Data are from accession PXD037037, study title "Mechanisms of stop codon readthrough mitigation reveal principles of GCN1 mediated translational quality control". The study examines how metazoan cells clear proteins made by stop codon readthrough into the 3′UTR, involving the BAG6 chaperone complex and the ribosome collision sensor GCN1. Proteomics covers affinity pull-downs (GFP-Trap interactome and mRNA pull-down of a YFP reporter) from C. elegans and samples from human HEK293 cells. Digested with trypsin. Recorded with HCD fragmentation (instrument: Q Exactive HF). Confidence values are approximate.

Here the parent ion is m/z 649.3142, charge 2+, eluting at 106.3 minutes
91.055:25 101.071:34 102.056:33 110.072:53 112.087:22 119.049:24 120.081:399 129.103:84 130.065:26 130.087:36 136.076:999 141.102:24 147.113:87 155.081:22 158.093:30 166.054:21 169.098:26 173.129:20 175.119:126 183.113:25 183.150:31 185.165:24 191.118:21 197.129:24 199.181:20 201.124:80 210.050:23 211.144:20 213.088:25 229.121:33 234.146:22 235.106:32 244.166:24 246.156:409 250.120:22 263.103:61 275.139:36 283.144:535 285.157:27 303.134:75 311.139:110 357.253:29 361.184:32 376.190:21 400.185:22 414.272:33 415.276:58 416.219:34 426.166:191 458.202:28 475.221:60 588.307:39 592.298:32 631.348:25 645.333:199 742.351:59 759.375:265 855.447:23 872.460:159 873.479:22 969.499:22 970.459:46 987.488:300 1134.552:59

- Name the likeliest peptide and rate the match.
  - YFDLNGLNDAR (confidence 0.99)

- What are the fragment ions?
  m/z 112.087: immonium R-NH3
m/z 120.081: immonium F
m/z 136.076: immonium Y
m/z 158.093: y1-NH3
m/z 175.119: y1
m/z 201.124: int DL-CO
m/z 229.121: int DL
m/z 235.106: int FD-CO
m/z 246.156: y2
m/z 263.103: int FD
m/z 283.144: a2
m/z 285.157: int LNG
m/z 311.139: b2
m/z 361.184: y3
m/z 376.190: int FDL
m/z 400.185: int DLNG
m/z 426.166: b3
m/z 458.202: y4-NH3
m/z 588.307: y5
m/z 645.333: y6
m/z 742.351: y7-NH3
m/z 759.375: y7
m/z 872.460: y8
m/z 970.459: y9-NH3
m/z 987.488: y9
m/z 1134.552: y10

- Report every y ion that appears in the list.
  y1, y2, y3, y5, y6, y7, y8, y9 and y10.

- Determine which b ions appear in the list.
  b2 and b3.